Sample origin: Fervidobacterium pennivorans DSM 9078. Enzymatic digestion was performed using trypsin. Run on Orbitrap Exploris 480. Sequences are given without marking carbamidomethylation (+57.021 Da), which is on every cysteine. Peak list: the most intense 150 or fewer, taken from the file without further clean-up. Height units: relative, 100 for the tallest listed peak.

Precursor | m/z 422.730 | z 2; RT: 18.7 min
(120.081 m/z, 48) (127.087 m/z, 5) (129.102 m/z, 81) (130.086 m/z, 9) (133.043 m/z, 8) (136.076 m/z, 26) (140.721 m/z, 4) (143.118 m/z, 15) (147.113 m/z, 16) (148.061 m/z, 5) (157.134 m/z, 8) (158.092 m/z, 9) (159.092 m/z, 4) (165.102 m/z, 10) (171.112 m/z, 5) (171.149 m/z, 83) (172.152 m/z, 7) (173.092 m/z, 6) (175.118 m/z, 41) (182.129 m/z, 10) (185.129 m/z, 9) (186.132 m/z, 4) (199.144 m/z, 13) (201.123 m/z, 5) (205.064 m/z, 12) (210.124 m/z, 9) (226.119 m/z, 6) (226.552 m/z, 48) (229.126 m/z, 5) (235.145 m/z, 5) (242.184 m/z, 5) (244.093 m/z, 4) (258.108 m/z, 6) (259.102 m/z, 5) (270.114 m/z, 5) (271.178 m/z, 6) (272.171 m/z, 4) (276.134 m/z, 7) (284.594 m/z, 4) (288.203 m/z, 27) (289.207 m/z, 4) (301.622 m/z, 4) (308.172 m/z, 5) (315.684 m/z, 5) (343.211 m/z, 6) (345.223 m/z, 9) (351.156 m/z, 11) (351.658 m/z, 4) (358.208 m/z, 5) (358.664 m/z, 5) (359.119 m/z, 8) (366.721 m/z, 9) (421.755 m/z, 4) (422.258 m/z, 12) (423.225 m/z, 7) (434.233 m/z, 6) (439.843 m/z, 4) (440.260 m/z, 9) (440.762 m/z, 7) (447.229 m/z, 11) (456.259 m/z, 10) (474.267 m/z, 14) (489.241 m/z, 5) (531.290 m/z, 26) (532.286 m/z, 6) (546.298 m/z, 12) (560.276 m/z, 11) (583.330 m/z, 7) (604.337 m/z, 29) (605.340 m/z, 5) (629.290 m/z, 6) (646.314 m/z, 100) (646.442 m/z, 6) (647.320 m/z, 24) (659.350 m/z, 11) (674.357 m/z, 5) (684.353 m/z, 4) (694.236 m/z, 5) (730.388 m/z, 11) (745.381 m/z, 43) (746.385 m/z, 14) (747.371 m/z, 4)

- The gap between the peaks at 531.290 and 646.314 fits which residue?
  Spacing 115.024 -> aspartate (D), residue mass 115.027.

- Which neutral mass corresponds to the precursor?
  Taking the proton mass 1.00728 off the m/z and then multiplying by 2 gives 843.445 Da.

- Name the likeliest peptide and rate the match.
  VVDNEIR [0.98]

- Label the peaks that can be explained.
  - y1-NH3, 158.092
- a2, 171.149
- a2 M+1, 172.152
- y1, 175.118
- b2, 199.144
- y2-NH3, 271.178
- y2, 288.203
- y2 M+1, 289.207
- int(DNE), 359.119
- y4, 531.290
- y5-NH3, 629.290
- y5, 646.314
- y5 M+1, 647.320
- y6, 745.381
- y6 M+1, 746.385